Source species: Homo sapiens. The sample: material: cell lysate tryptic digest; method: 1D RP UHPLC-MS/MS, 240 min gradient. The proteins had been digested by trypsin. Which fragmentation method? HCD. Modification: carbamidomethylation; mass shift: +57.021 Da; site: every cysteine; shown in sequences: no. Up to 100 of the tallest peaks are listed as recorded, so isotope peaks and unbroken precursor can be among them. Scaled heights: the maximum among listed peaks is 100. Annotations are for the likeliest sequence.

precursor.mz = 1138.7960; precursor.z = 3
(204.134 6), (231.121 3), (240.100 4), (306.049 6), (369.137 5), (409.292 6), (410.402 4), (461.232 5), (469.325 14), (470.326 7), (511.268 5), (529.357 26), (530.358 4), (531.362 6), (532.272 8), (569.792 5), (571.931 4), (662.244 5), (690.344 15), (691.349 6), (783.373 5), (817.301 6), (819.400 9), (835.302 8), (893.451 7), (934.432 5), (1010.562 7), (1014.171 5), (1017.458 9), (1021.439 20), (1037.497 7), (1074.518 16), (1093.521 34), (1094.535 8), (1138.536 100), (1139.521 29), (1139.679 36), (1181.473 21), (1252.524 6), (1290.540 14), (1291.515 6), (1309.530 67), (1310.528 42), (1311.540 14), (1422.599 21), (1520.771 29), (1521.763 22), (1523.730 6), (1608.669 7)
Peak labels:
204.134: y2+ +GK
461.232: y4+ +QE
231.121: y4++
532.272: y5+ +A
690.344: y7+ +GT
819.400: y8+ +E
1021.439: y10+ +SD
1181.473: y11+ +C
1252.524: y12+ +A
1309.530: y13+ +G
1422.599: y14+ +I
1608.669: y16+ +GE
835.302: b10+
1291.515: b14+
817.301: b10-H2O+
691.349: y7+ iso1
1310.528: y13+ iso1
1311.540: y13+ iso2
Suggested sequence: EGGGDSSASSPTEEEQEQGEIGACSDEGTAQEGK at M+1
ID confidence: toss-up
Other contenders: EGGGDSSASSPTEEEQ[Deamidated]EQGEIGACSDEGTAQEGK (long shot); EGGGDSSASSPTEEEQEQ[Deamidated]GEIGACSDEGTAQEGK (long shot)
Protein match: MARCKS-related protein (MARCKSL1, P49006)
Residues: 111-144